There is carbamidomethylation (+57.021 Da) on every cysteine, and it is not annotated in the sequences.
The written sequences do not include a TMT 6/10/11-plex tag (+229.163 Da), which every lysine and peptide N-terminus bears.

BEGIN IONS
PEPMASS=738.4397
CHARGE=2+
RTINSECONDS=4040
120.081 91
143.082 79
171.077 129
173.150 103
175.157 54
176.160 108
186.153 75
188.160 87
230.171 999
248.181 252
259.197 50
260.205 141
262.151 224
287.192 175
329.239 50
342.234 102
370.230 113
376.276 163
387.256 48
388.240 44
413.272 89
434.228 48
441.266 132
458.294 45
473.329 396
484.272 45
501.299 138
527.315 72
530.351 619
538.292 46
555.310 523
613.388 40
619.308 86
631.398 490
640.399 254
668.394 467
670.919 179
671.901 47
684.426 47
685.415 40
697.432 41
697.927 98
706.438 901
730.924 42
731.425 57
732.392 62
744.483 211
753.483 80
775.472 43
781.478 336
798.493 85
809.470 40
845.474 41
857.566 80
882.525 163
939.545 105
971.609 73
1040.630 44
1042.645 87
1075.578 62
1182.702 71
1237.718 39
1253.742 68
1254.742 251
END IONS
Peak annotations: 376.276 (y1), 473.329 (y2), 530.351 (y3), 631.398 (y4), 744.483 (y5), 857.566 (y6), 971.609 (y7), 1042.645 (y8), 287.192 (b1), 434.228 (b2), 619.308 (b4), 732.392 (b5), 845.474 (b6), 613.388 (y4-H2O), 370.230 (b2-CH4SO), 441.266 (b3-CH4SO), 555.310 (b4-CH4SO), 668.394 (b5-CH4SO), 781.478 (b6-CH4SO), 882.525 (b7-CH4SO), 939.545 (b8-CH4SO), 259.197 (a1), 706.438 (precursor-CH4SO²⁺), 230.171 (whole tag)
Suggested sequence: GM(+15.99)ANLLTGPK
Confidence: 0.99
Theoretical neutral mass: 1474.8583 Da; Matched intensity: 64%; Cleavages seen: 9 of 9; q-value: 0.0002; Organism: Mus musculus; Measured neutral mass: 1474.865 Da; Termini: one end was not made by the enzyme; Residues the ladder does not order: none

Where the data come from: This one is from Mus musculus. Sample conditions: material: spinal cord, Triton X-100 insoluble fraction; extract: 0.5% Triton X-100 insoluble fraction. Enzymatic digestion was performed using trypsin. Instrument: Orbitrap Fusion Lumos.